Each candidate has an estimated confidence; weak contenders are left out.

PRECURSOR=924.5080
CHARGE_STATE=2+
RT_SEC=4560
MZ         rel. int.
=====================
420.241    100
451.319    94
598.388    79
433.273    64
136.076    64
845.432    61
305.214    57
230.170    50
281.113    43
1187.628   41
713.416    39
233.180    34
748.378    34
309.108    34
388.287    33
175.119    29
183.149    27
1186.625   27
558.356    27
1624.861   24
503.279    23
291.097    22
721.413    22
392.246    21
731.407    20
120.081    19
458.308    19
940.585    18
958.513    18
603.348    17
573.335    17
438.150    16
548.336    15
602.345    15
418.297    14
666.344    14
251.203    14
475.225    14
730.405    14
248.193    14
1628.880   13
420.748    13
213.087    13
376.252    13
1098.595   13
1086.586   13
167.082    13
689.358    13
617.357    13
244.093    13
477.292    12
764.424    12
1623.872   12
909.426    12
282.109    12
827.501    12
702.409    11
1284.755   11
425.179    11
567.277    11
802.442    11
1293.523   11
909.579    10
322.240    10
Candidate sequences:
- [TMTpro]-DM[Oxidation]VQDLLDFK[TMTpro] (prob. 0.99)
Mods: a TMTpro tag on the N-terminus, oxidation on M2 and a TMTpro tag on K10
Bond coverage: 7 of 9
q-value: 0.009
Organism: Rattus norvegicus
Interpreted peaks: y1 +K[TMTpro] 451.319, y2 +F 598.388, y3 +D 713.416, b1 +[TMTpro]-D 420.241, b2 +M[Oxidation] 567.277, b3 +V 666.344, b5 +QD 909.426, b2-64 503.279, b3-64 602.345, b4-64 730.405, b5-64 845.432, b6-64 958.513, b8-64 1186.625, a1 392.246, Imm-F 120.081, tag ion 305.214

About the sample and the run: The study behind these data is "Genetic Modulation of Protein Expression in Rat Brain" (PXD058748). The analysed material came from Rattus norvegicus. Conditions of this sample: material: whole brain. For digestion, trypsin was used. Tandem mass spectra were obtained on Orbitrap Fusion by means of HCD fragmentation.